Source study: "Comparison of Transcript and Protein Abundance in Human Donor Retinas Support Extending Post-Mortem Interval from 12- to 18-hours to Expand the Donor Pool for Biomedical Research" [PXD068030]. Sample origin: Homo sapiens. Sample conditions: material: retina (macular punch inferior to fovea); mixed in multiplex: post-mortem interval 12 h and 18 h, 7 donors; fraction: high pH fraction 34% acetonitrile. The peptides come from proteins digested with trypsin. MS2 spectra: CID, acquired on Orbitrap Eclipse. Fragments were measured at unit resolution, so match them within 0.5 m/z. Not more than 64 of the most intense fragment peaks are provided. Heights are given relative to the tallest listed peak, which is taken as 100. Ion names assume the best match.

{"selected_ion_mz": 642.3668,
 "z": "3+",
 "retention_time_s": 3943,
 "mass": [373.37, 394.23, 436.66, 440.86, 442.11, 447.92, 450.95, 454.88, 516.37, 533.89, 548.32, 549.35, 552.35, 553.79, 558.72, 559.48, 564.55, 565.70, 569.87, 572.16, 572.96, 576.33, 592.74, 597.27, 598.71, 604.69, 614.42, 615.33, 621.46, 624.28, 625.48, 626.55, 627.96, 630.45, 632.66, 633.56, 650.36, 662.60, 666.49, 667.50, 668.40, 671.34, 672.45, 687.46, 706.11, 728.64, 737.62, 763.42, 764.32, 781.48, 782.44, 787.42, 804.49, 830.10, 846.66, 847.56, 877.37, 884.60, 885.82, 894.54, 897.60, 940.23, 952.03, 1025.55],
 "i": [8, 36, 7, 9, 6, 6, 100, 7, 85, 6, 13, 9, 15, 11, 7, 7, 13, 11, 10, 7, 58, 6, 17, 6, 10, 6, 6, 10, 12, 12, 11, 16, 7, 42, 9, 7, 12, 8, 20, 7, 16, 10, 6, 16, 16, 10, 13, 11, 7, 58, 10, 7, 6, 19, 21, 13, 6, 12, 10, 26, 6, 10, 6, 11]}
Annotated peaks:
y2+ 552.35
y3+ 666.49
y4+ 781.48
y5+ 894.54
y5++ 447.92
y6+ 1025.55
y7++ 569.87
b3+ 650.36
b4+ 787.42
b4++ 394.23
b5++ 450.95
b6++ 516.37
b7++ 572.96
b8++ 630.45
b9++ 687.46
y4-H2O+ 763.42
b8-H2O++ 621.46
y3+ M+1 667.50
y4-H2O+ M+1 764.32
y4+ M+1 782.44
Plausible peptides:
1. (tmtpro)-TIMHLMIN(deam)NTK(tmtpro)	0.95
2. (tmtpro)-TIMHLMINN(deam)TK(tmtpro)	0.05
Modifications: a TMTpro tag on the N-terminus, deamidation on N8 and a TMTpro tag on K11
Calculated mass: 1924.0771 Da
Precursor mass error: +0.8 ppm
Explained intensity: 56%
Backbone bonds with an ion: 7 of 10
Measured neutral mass: 1924.079 Da
Order not fixed by the main ion series: T1-M3, T10-K11